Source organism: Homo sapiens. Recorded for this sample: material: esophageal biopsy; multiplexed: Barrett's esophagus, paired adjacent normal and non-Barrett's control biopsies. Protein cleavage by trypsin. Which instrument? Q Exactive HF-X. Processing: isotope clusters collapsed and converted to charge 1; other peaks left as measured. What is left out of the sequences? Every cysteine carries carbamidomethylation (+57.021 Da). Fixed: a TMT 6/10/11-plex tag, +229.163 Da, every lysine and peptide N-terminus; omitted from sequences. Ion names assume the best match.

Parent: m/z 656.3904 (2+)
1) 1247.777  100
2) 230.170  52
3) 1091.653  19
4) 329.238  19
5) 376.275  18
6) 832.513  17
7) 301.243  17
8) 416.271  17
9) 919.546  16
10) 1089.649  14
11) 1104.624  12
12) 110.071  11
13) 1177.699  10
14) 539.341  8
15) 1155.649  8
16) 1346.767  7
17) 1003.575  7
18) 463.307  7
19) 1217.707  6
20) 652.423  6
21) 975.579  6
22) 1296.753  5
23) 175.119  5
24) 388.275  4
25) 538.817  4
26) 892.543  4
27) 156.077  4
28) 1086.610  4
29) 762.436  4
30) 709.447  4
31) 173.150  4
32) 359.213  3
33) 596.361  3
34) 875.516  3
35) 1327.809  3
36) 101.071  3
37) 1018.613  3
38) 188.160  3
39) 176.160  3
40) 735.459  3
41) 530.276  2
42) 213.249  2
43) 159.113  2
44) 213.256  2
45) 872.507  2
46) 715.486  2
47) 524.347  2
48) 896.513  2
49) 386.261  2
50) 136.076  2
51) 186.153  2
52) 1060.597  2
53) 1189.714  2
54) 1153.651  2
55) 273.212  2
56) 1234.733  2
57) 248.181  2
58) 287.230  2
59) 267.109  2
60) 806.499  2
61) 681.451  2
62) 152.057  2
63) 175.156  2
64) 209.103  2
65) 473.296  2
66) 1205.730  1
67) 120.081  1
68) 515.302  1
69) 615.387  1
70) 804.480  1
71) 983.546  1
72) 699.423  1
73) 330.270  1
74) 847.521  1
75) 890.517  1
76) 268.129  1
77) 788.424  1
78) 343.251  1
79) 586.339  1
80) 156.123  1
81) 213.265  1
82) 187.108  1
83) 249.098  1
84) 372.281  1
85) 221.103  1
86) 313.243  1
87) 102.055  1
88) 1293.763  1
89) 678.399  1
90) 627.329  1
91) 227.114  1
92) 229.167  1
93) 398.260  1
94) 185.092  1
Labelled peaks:
* 136.076 = imm(Y)
* 230.170 = cleaved tag
* 301.243 = a1
* 329.238 = b1
* 376.275 = y1
* 388.275 = a2
* 398.260 = b2-H2O
* 416.271 = b2
* 539.341 = y2
* 596.361 = b4-CH4SO
* 652.423 = y3
* 709.447 = b5-CH4SO
* 735.459 = y4-CH4SO
* 832.513 = y5-CH4SO
* 872.507 = b6-CH4SO
* 896.513 = y5
* 919.546 = y6-CH4SO
* 983.546 = y6
Possible peptides: {"VSPM[+15.9949]LYK": "98%"}
Mods: oxidation on M4; Elemental formula: C55[13C]8H104N10[15N]2O15S; Bonds covered: 5 of 6; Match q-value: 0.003; From protein: Cullin-4A (CUL4A, Q13619); Protein positions: 98-104; Measured neutral mass: 1310.766 Da